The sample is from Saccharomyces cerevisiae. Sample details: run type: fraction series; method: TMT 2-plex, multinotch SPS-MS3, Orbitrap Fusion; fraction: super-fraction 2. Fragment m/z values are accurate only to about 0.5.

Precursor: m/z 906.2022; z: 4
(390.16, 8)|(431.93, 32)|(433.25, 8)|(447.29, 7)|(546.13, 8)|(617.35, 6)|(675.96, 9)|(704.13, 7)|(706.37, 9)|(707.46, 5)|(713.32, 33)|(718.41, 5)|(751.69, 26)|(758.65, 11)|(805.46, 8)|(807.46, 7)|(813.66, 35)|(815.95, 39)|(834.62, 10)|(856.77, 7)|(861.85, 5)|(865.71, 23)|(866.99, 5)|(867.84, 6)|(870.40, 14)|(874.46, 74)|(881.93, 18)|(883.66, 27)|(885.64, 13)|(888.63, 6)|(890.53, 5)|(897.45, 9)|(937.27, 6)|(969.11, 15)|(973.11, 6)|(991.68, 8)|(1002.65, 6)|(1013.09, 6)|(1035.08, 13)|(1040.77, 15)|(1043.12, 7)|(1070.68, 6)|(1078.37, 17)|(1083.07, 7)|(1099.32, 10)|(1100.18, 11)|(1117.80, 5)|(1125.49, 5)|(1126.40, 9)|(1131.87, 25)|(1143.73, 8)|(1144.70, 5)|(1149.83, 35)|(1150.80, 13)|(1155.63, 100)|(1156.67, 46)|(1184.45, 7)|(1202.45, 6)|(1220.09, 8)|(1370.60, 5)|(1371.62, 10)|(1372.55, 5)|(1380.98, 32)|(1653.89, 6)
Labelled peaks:
447.29,y2 +AK[+229.1629]
706.37,y4 +C[+57.0215]V
431.93,y5^2 +R
713.32,y10^2
834.62,y12^2 +NE
1013.09,y13^2 +K[+229.1629]
675.96,y13^3
1126.40,y15^2 +LN
751.69,y15^3
813.66,y17^3 +GE
856.77,y18^3 +E
885.64,y19^3 +S
1002.65,y22^3 +TSY
1040.77,y23^3 +N
1078.37,y24^3 +I
390.16,b1 +[+229.1629]-C[+57.0215]
617.35,b3 +IN
718.41,b4 +T
805.46,b5 +S
1184.45,b8 +YSE
1370.60,b10 +GE
1035.08,b14^2
1099.32,b15^2 +E
1380.98,b20^2
1371.62,b20-H2O^2
546.13,y7^2 or y3
969.11,b13-H2O^2 or y21^3
707.46,y4 M+1
Candidate: [+229.1629]-C[+57.0215]INTSYSEGELNK[+229.1629]NESSC[+57.0215]LDRC[+57.0215]VAK[+229.1629] (confidence 99%)
Calculated mass: 3620.7842 Da; Precursor error: -1.2 ppm; Intensity explained: 39%; Backbone bonds with an ion: 16 of 24; From protein: Mitochondrial import inner membrane translocase subunit TIM10 (TIM10, P87108); Protein positions: 44-68; Organism: Saccharomyces cerevisiae; Measured neutral mass: 3620.780 Da; Order taken from the database: G9-E10, L11-N12, S16-D20, C22-V23, A24-K25